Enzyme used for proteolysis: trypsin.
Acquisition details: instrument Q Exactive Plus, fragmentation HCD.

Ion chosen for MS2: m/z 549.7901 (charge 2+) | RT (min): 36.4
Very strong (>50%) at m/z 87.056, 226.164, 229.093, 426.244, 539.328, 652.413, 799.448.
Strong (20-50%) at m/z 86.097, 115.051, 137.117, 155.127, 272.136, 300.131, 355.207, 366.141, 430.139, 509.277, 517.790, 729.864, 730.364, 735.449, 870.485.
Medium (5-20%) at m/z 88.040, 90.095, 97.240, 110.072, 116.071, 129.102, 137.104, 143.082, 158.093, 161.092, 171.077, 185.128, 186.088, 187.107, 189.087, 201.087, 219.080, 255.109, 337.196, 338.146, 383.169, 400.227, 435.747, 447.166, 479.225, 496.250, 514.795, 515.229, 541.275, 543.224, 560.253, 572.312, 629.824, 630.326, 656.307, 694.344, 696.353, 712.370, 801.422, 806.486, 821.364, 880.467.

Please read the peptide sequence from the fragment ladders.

The precursor appears at m/z 549.7901 with charge 2+; its neutral mass is 1097.566 Da.

The y series goes from the C-terminus, and its starting value is water plus a proton (19.018):
y1 155.127: +136.109 = K(+8.01)
y2 226.164: +71.037 = A
y3 355.207: +129.043 = E
y4 426.244: +71.037 = A
y5 539.328: +113.084 = L/I
y6 652.413: +113.085 = L/I
y7 799.448: +147.035 = M(+15.99)
y8 870.485: +71.037 = A
What remains between the final y ion and the whole peptide (MH+)? 228.09 = possibly M + P, or N + N (order not shown)

b ions: N-terminus first, starting mass one proton (1.007):
b? 115.051: +114.044 = a gap consistent with N, or G + G
b? 229.093: +114.042 = N
b? 300.131: +71.038 = A
b? 447.166: +147.035 = M(+15.99)
b? 560.253: +113.087 = L/I

Reading, N- to C-terminus: [gap 114.044]NAM(ox)LLAEAK(+8) (unresolved stretches are given as masses). Any L could be I.

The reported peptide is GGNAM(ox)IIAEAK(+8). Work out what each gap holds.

The gap of 114.044 is GG, calculated 114.043.
The peptide's calculated mass is 1097.563 Da.

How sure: confident, 99%
Fragment assignments:
immonium L/I	86.097
a2	87.056
b2	115.051
y1-H2O	137.117
y1	155.127
int(NA-CO)	158.093
int(IA)	185.128
int(NA)	186.088
int(AE)	201.087
int(AM(ox))	219.080
y2	226.164
b3	229.093
a4	272.136
b4	300.131
y3-H2O	337.196
y3	355.207
b5-CH4SO	383.169
y7++	400.227
y4	426.244
b5-NH3	430.139
y8++	435.747
b5	447.166
b6-CH4SO	496.250
precursor-CH4SO++	517.790
y5	539.328
precursor-NH3++	541.275
b6-NH3	543.224
b6	560.253
y6	652.413
b7-NH3	656.307
y7-CH4SO	735.449
y7	799.448
y8-CH4SO	806.486
y8	870.485